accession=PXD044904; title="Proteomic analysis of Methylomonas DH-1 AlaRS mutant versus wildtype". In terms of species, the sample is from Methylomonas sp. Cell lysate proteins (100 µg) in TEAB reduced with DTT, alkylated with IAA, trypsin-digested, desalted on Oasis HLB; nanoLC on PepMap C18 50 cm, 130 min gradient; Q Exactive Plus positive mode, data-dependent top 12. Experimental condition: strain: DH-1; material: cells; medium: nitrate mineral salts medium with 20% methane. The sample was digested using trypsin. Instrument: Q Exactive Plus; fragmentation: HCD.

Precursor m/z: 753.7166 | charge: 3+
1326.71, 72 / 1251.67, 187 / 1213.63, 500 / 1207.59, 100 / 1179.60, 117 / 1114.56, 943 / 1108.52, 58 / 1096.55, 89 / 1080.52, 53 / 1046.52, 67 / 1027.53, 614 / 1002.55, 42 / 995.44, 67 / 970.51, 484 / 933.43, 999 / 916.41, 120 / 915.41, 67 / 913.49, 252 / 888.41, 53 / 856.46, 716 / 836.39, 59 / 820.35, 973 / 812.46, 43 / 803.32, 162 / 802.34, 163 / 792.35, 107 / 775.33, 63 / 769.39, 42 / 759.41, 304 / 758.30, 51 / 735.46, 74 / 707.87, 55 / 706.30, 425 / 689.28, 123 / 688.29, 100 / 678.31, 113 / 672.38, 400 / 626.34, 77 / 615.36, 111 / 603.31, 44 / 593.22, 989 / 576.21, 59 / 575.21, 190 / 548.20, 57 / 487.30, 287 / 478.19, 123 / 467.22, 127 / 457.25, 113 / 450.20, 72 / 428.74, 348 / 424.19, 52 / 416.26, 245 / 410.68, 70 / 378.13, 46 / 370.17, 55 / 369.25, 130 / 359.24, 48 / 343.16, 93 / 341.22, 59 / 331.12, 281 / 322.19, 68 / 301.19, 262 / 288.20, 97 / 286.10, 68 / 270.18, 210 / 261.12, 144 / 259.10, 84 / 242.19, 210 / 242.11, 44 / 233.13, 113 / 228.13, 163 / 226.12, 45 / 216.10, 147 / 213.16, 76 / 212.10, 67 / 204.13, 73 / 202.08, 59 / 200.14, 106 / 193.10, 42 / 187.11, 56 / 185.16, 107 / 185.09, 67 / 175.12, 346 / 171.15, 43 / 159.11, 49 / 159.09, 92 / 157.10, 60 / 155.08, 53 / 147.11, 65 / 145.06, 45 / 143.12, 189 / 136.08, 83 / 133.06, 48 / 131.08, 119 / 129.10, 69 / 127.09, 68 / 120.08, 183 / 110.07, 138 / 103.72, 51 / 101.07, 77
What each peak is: 101.07 is imm(Q), 120.08 is imm(F), 127.09 is int(GP-CO), 131.08 is a1, 145.06 is int(SG), 155.08 is int(GP), 157.10 is int(PS-CO), 159.11 is int(VS-CO), 175.12 is y1, 185.09 is int(PS), 185.16 is int(IV-CO), 187.11 is int(VS), 200.14 is int(IN-CO), 202.08 is int(SGG), 212.10 is int(GGP), 213.16 is int(IV), 216.10 is b2, 228.13 is int(IN), 242.11 is int(GPS), 259.10 is int(SGGG), 288.20 is y2, 331.12 is b3, 341.22 is int(INI), 343.16 is int(DIN), 359.24 is y3, 370.17 is int(PSGQ), 378.13 is int(DFD), 416.26 is y4, 428.74 is y9++, 450.20 is a4, 457.25 is y10++, 478.19 is b4, 487.30 is y5, 575.21 is b5-H2O, 593.22 is b5, 615.36 is y6, 672.38 is y7, 678.31 is a6, 688.29 is b6-H2O, 706.30 is b6, 759.41 is y8, 792.35 is a7, 802.34 is b7-H2O, 803.32 is b7-NH3, 820.35 is b7, 856.46 is y9, 913.49 is y10, 915.41 is b8-H2O, 916.41 is b8-NH3, 933.43 is b8, 970.51 is y11, 1027.53 is y12, 1046.52 is b9, 1096.55 is y13-H2O, 1114.56 is y13, 1213.63 is y14, 1326.71 is y15
Ranking:
* [Carbamidomethyl]-TGDFDINIIVSGGGPSGQAGAIR, 45%